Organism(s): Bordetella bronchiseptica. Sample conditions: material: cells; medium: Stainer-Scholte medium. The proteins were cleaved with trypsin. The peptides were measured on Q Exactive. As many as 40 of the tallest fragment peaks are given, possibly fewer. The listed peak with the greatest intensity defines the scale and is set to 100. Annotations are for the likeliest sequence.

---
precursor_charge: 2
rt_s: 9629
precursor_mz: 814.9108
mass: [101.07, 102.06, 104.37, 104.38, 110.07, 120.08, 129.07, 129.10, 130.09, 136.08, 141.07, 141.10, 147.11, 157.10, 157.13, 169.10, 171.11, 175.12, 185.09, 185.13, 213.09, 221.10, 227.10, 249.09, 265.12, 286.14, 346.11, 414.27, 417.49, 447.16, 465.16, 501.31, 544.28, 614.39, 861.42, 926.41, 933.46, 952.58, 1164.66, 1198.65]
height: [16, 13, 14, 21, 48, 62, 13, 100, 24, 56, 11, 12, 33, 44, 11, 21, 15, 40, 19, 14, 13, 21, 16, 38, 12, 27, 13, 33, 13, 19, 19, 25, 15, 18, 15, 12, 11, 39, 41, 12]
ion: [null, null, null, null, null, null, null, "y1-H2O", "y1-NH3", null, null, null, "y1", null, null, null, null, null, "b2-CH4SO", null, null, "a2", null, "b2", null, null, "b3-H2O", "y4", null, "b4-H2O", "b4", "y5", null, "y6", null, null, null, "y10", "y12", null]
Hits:
  M(ox)TDTPDPAAVLSPAVK (confidence 90%)
Calculated mass: 1627.8127 Da; Mass error: -3.5 ppm; Share of listed intensity explained: 44%; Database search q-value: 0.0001; Protein match: Acetylglutamate kinase (argB, Q7WEW1); Protein positions: 1-16; Observed mass: 1627.807 Da; Residues whose order the peaks leave open: M1-T2, D3-T4, P5-D6, P7-V10, P13-V15